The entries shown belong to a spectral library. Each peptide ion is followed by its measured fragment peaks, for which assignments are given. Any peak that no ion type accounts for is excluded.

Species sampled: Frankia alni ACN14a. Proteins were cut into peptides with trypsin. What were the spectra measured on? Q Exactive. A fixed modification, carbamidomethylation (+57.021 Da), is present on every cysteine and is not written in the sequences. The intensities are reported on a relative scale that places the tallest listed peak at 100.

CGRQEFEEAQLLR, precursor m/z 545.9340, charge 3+
120.081	100 immonium F
133.043	14 a_1
158.092	14 y_1-17
175.119	99 y_1
200.103	90 internal AQ
288.203	28 y_2
316.134	21 b_5^2
389.670	12 b_6^2
401.287	40 y_3
454.188	11 b_7^2
512.319	14 y_4-17
529.347	47 y_4
600.385	64 y_5
614.233	10 b_5-17
711.409	10 y_6-18
729.426	64 y_6
778.330	33 b_6
840.460	17 y_7-18
858.468	33 y_7
879.375	10 a_7
907.372	25 b_7
1036.414	12 b_8
Estimated probability: 99%